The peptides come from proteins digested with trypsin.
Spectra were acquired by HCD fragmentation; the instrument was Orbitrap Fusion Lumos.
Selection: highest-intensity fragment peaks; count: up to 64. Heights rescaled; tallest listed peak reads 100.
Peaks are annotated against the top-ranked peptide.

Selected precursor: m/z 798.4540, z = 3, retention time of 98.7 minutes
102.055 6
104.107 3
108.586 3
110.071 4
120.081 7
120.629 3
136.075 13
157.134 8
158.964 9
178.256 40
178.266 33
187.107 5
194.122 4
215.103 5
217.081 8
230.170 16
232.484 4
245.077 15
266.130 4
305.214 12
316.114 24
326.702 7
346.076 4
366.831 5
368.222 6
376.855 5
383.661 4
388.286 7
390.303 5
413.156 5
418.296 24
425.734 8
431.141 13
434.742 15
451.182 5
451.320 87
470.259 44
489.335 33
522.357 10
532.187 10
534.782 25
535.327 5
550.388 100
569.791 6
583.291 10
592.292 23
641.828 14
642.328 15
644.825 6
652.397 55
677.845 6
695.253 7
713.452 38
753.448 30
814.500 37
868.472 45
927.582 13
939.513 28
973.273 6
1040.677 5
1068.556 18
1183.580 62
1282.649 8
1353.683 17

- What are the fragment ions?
  y1 +K(+304.21) (451.32), y2 +V (550.39), y3 +Y (713.45), y4 +T (814.50), y5 +L (927.58), y6 +I (1040.68), b1 +(+304.21)-I (418.30), b2 +A (489.34), b3 +Y (652.40), b4 +T (753.45), b5 +D (868.47), b6 +A (939.51), b7 +E (1068.56), b8 +D (1183.58), b9 +V (1282.65), b10 +A (1353.68), a1 (390.30), int(DV-CO) (187.11), int(DV) (215.10), int(TD) (217.08), int(ED) (245.08), int(DAE) (316.11), int(DAED) (431.14), int(AYTD) (451.18), imm. E (102.06), imm. Y (136.08), cleaved tag (305.21)

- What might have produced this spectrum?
  (+304.21)-IAYTDAEDVAILTYVK(+304.21) - confident, 99%

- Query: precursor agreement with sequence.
  Calculated m/z 798.4535 implies an error of +0.6 ppm.